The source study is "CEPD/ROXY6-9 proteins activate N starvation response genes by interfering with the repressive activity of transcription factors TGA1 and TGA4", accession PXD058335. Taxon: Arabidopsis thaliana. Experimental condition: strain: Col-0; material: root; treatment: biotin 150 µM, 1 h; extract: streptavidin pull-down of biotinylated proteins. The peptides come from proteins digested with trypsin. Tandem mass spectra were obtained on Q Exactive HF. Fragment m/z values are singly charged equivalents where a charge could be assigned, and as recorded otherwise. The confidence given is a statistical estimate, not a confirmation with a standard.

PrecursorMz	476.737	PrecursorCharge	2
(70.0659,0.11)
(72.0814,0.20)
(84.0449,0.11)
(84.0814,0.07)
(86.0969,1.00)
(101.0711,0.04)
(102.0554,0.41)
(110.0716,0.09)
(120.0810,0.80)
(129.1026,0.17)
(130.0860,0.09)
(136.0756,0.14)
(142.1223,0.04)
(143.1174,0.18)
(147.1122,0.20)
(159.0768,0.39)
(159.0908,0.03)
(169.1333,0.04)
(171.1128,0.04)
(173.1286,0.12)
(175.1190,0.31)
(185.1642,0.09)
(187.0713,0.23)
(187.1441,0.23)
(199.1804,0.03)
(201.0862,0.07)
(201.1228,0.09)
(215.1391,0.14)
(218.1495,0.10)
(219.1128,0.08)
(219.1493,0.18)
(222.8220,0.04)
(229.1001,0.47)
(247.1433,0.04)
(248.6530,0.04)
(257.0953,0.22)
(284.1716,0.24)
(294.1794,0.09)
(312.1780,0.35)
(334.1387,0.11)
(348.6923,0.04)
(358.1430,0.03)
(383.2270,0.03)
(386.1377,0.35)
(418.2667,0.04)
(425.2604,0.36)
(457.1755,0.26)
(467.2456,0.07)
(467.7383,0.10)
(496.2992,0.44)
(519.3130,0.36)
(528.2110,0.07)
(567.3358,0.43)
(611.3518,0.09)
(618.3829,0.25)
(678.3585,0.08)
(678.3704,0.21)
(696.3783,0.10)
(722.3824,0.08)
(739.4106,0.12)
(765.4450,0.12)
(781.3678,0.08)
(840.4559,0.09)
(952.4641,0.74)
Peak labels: 175.12 -> y1 +R, 312.18 -> y2 +H, 425.26 -> y3 +I, 496.30 -> y4 +A, 248.65 -> y4^2+, 567.34 -> y5 +A, 284.17 -> y5^2+, 696.38 -> y6 +E, 348.69 -> y6^2+, 257.10 -> b2 +C[+39.9949]L, 386.14 -> b3 +E, 457.18 -> b4 +A, 528.21 -> b5 +A, 678.37 -> y6-H2O, 229.10 -> a2, 358.14 -> a3, 952.46 -> parent, 201.09 -> internal EA, 84.04 -> imm E-H2O, 86.10 -> imm L/I, 102.06 -> imm E, 110.07 -> imm H
Sequence: C[+39.9949]LEAAIHR 75%